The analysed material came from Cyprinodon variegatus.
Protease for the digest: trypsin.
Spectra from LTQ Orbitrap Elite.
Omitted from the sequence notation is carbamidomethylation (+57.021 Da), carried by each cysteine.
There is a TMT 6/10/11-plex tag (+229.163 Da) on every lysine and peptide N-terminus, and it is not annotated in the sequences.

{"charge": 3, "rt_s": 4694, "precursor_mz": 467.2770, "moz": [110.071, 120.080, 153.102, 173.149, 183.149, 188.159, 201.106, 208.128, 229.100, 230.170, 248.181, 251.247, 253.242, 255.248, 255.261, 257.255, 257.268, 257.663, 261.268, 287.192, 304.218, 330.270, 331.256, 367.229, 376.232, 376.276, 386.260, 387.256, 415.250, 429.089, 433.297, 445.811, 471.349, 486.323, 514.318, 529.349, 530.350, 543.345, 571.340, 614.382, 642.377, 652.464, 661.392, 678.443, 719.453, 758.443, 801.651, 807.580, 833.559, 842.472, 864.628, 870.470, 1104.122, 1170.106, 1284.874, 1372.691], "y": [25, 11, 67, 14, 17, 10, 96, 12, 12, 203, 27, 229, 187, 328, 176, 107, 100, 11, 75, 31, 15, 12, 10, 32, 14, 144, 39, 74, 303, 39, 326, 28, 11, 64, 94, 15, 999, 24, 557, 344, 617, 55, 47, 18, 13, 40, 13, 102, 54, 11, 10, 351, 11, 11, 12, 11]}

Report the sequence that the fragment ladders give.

The precursor at m/z 467.2770, charge 3+, has a neutral mass of 1398.809 Da.

Here is the y series, read from the C-terminus and starting from water plus a proton (19.018):
y1 376.276: +357.258 = K(+229.16)
y2 433.297: +57.021 = G
y3 530.350: +97.053 = P
y4 661.392: +131.042 = M
y5 758.443: +97.051 = P
Final y -> MH+: 641.37 = a gap of unknown composition

We read the b series from the N-terminus, starting from a proton (1.007):
b1 287.192: +286.185 = G with the terminal +229.16
b2 415.250: +128.058 = Q
b3 514.318: +99.068 = V
b4 571.340: +57.022 = G
b5 642.377: +71.037 = A
b7 870.470: +228.093 = a gap that may be D + L/I, or E + V, or M + P, or N + N (this step gives no order)
Mass difference, last b ion to MH+ minus H2O: 511.34 = a gap of unknown composition

The assignment is GQVGAPMPGK, and calculation gives its mass as 1398.806 Da.

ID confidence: 99%
What each peak is: 530.350 y3, 642.377 b5, 571.340 b4, 870.470 b7, 614.382 a5, 433.297 y2, 415.250 b2, 230.170 cleaved tag, 376.276 y1, 201.106 int PM-28, 514.318 b3, 387.256 a2, 486.323 a3, 661.392 y4, 758.443 y5, 287.192 b1, 543.345 a4, 229.100 int PM, 842.472 a7